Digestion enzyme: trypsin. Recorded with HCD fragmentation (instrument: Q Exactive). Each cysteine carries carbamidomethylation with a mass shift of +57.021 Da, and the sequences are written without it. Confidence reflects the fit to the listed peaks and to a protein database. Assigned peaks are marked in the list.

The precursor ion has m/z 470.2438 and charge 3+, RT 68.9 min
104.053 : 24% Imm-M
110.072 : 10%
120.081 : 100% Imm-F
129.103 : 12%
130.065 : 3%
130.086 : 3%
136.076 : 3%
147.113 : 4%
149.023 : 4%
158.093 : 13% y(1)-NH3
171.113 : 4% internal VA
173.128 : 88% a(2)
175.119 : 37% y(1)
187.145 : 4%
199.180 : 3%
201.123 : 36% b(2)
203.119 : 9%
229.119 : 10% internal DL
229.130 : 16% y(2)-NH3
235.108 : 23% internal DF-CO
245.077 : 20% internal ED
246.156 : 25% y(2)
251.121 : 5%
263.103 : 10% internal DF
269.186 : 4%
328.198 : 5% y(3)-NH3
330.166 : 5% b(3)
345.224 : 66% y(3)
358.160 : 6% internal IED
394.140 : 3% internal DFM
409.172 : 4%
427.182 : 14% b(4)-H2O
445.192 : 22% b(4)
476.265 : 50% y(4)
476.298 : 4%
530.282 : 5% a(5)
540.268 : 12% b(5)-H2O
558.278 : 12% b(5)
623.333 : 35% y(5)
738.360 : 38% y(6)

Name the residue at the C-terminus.
Arginine (R)

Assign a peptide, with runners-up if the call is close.
SIEDLIDFMVAR (near certain, 99%)

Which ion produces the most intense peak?
m/z 120.081: Imm-F, the immonium ion of phenylalanine.

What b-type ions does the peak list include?
b2, b3, b4 and b5.